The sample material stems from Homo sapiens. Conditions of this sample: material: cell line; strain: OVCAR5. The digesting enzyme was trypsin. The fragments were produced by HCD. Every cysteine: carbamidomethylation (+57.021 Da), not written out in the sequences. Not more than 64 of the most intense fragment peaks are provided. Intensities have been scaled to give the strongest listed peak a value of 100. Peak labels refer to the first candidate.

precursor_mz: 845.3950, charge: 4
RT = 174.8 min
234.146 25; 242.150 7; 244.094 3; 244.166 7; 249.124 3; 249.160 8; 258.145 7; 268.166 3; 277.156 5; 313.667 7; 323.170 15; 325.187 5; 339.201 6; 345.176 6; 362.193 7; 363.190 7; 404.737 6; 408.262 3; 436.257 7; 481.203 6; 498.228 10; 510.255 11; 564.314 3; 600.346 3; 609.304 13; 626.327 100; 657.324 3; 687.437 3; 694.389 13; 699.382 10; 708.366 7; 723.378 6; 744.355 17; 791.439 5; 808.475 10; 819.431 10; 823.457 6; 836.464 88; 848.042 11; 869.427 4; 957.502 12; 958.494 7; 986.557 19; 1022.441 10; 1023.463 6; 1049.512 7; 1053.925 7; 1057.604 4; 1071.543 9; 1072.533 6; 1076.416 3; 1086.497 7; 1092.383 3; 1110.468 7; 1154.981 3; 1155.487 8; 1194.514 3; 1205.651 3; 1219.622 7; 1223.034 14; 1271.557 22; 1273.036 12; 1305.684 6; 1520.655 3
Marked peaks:
234.146: y2 +SK
363.190: y3 +E
510.255: y4 +F
657.324: y5 +F
744.355: y6 +S
1022.441: y8 +YD
1194.514: y10 +GD
1053.925: y17++
1110.468: y18++ +I
1223.034: y20++ +PQ
1271.557: y21++ +P
848.042: y21+++
626.327: b6
313.667: b6++
723.378: b7 +P
362.193: b7++
836.464: b8 +L
345.176: y3-H2O
609.304: b6-NH3
819.431: b8-NH3
242.150: int QI
323.170: int PPQ
325.187: int NPL
339.201: int PQI
436.257: int LPPQ
498.228: int PTQGN
Proposed peptides:
* KPTQGNPLPPQIFNGDRYCGDYDSFFESK with an M+1 precursor (0.90)
Mods: only the fixed ones | Share of listed intensity explained: 64% | Cleavages seen: 13 of 28 | Protein match: SH3 domain-binding glutamic acid-rich-like protein 2 (SH3BGRL2, Q9UJC5) | Location: 58-86 | Protein's organism: Homo sapiens | Observed mass: 3377.551 Da (M+1 peak)